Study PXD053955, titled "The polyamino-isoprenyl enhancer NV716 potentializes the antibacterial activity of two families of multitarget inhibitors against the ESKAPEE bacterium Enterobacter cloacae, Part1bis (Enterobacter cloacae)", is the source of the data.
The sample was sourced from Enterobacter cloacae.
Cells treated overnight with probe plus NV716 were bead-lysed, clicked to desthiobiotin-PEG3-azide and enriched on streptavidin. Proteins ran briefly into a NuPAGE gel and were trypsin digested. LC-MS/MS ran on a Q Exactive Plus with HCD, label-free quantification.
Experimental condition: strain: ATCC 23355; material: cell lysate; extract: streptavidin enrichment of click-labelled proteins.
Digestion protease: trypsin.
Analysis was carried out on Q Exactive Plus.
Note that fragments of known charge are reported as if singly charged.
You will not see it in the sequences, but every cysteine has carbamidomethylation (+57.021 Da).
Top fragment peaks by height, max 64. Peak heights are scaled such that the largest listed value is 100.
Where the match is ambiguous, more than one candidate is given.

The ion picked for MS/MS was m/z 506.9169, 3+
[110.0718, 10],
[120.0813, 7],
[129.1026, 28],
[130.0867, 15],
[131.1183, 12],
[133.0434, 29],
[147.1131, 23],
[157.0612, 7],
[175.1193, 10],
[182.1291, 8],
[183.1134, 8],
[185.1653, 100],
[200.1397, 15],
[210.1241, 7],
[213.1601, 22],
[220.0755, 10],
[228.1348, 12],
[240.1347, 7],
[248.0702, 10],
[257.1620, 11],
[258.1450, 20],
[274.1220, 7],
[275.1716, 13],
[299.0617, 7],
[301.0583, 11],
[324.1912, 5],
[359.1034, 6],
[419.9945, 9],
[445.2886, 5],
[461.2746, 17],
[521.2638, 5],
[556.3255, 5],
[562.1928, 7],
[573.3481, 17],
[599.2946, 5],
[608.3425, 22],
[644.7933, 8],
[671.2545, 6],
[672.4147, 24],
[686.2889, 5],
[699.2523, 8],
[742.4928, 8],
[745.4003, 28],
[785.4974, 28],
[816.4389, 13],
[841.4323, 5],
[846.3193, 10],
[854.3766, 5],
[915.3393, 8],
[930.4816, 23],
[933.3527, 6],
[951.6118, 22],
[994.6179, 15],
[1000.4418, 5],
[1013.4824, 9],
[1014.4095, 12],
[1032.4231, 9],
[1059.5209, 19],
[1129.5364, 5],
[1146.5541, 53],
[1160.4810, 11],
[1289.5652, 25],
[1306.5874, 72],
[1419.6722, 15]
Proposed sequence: VLCSENAHFSVQK
Estimated confidence: confident
PTMs: only the fixed ones
Monoisotopic mass: 1517.7297 Da
Cleavages seen: 11 of 12
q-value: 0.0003
Fragment ions:
[110.0718, 10] Imm-H,
[120.0813, 7] Imm-F,
[129.1026, 28] y1-H2O,
[130.0867, 15] y1-NH3,
[131.1183, 12] ?,
[133.0434, 29] Imm-C(cam),
[147.1131, 23] y1,
[157.0612, 7] ?,
[175.1193, 10] ?,
[182.1291, 8] ?,
[183.1134, 8] ?,
[185.1653, 100] a2,
[200.1397, 15] VQ-CO internal,
[210.1241, 7] ?,
[213.1601, 22] b2,
[220.0755, 10] CS-CO internal,
[228.1348, 12] VQ internal,
[240.1347, 7] ?,
[248.0702, 10] CS internal,
[257.1620, 11] y2-H2O,
[258.1450, 20] y2-NH3,
[274.1220, 7] LC internal,
[275.1716, 13] y2,
[299.0617, 7] ?,
[301.0583, 11] ?,
[324.1912, 5] ?,
[359.1034, 6] ?,
[419.9945, 9] ?,
[445.2886, 5] ?,
[461.2746, 17] y4,
[521.2638, 5] y9-H2O 2+,
[556.3255, 5] ?,
[562.1928, 7] ?,
[573.3481, 17] ?,
[599.2946, 5] ?,
[608.3425, 22] y5,
[644.7933, 8] y11-H2O 2+,
[671.2545, 6] ?,
[672.4147, 24] ?,
[686.2889, 5] b6-NH3,
[699.2523, 8] ?,
[742.4928, 8] ?,
[745.4003, 28] y6,
[785.4974, 28] ?,
[816.4389, 13] y7,
[841.4323, 5] ?,
[846.3193, 10] ?,
[854.3766, 5] ?,
[915.3393, 8] ?,
[930.4816, 23] y8,
[933.3527, 6] ?,
[951.6118, 22] ?,
[994.6179, 15] ?,
[1000.4418, 5] ?,
[1013.4824, 9] ?,
[1014.4095, 12] ?,
[1032.4231, 9] ?,
[1059.5209, 19] y9,
[1129.5364, 5] y10-NH3,
[1146.5541, 53] y10,
[1160.4810, 11] ?,
[1289.5652, 25] y11-NH3,
[1306.5874, 72] y11,
[1419.6722, 15] y12